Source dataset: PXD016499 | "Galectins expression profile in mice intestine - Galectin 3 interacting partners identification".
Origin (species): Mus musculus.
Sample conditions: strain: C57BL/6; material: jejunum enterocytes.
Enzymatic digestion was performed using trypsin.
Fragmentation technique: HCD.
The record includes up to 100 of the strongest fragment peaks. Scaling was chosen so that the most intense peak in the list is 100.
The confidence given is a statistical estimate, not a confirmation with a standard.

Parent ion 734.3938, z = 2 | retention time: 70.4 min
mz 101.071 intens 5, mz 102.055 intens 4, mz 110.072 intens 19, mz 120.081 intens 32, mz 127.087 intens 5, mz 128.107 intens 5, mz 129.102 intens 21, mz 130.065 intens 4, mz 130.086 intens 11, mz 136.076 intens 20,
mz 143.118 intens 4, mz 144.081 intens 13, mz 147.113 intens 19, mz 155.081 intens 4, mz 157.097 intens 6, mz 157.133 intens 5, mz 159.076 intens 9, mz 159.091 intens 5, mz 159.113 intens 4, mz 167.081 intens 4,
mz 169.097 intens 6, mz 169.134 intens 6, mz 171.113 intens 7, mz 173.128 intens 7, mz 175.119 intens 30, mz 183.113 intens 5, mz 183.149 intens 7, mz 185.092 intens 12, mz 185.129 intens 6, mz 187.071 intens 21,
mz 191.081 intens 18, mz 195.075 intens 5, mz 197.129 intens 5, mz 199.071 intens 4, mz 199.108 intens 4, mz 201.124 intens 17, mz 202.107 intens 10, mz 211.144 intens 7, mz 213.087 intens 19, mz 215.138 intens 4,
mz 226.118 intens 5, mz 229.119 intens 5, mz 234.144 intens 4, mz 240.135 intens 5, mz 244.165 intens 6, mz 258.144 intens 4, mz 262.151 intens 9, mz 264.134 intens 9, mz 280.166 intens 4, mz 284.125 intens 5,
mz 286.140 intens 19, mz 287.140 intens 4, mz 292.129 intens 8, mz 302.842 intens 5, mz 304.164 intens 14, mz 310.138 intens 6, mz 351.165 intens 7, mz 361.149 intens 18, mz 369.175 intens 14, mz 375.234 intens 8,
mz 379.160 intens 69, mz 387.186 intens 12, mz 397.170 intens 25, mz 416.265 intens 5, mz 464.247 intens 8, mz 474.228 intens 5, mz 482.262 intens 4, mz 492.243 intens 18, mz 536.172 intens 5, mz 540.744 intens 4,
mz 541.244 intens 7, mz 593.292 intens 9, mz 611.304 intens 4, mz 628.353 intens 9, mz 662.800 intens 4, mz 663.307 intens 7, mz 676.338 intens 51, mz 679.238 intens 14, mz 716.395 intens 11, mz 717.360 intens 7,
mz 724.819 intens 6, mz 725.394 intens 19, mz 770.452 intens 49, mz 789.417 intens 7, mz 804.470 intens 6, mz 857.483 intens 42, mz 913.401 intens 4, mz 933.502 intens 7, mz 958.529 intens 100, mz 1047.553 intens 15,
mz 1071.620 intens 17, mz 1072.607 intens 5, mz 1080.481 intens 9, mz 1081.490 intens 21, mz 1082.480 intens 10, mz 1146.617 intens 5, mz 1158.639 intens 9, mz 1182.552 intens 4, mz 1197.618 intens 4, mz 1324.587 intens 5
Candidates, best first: {"(+26.02)-EGPSLTSPAQVLSR": "75%"}
Observed mass: 1466.773 Da
Fragment assignments: 101.071 imm Q; 102.055 imm E; 175.119 y1+; 185.092 a2+; 195.075 b2-H2O+; 213.087 b2+; 262.151 y2+; 286.140 int TSP; 292.129 b3-H2O+; 310.138 b3+; 369.175 a4+; 375.234 y3+; 379.160 b4-H2O+; 397.170 b4+; 492.243 b5-H2O+; 593.292 b6-H2O+; 611.304 b6+; 628.353 y12++; 725.394 precursor-H2O++; 770.452 y7+; 857.483 y8+; 958.529 y9+; 1071.620 y10+; 1158.639 y11+